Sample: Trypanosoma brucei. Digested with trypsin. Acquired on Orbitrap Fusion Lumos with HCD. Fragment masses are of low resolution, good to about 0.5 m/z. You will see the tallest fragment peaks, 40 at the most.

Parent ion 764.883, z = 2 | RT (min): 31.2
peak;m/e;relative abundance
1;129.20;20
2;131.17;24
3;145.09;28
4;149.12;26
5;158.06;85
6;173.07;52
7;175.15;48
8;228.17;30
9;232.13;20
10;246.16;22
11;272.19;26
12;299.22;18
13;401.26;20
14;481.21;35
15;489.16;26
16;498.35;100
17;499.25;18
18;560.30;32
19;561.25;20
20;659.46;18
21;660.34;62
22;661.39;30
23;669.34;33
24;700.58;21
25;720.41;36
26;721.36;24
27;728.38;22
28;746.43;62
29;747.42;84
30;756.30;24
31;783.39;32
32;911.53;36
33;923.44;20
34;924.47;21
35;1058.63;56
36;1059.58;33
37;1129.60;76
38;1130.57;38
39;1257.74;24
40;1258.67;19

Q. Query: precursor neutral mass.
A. Evaluating 2 × (m/z − 1.00728) gives 1527.751 Da.

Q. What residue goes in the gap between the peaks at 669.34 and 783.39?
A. Difference 114.05, in line with asparagine (N) (residue mass 114.04).

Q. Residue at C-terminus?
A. Arginine, written R.

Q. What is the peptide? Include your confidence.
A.
* TAVQAFQNGNPPER, 99%

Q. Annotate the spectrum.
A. 498.35 y4; 1129.60 y10; 746.43 b7; 1058.63 y9; 173.07 b2; 175.15 y1; 1130.57 y10 M+1; 911.53 y8; 669.34 y6; 1059.58 y9 M+1; 783.39 y7; 145.09 a2; 272.19 b3; 1257.74 y11; 728.38 b7-H2O; 401.26 y3; 1258.67 y11 M+1; 499.25 y4 M+1